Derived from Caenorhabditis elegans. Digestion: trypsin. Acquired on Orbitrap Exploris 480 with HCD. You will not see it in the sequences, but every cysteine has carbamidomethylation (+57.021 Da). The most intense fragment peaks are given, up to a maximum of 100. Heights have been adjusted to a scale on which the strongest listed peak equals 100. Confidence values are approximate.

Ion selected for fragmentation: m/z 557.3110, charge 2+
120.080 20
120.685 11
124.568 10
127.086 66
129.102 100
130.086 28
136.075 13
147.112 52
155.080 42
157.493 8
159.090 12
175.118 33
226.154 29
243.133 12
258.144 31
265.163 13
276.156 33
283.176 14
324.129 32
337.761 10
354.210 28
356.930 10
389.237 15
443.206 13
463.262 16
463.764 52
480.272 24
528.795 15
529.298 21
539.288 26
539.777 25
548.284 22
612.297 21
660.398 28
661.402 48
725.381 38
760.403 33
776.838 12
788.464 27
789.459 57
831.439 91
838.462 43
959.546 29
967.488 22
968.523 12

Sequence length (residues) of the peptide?
10 residues in total.

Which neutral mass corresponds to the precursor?
The calculation (m/z − 1.00728) × 2 returns 1112.607 Da.

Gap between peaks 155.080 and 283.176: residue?
Gap: 128.096 | Match: lysine (K) | Residue mass: 128.095

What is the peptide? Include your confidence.
GPKAEEILEK [high]

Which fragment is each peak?
127.086 is a2; 129.102 is y1-H2O; 130.086 is y1-NH3; 147.112 is y1; 155.080 is b2; 226.154 is int. PK; 243.133 is int. EI; 258.144 is y2-H2O; 265.163 is b3-H2O; 276.156 is y2; 283.176 is b3; 354.210 is b4; 389.237 is y3; 480.272 is y8(2+); 528.795 is y9(2+); 612.297 is b6; 725.381 is b7; 760.403 is y6; 831.439 is y7; 838.462 is b8; 959.546 is y8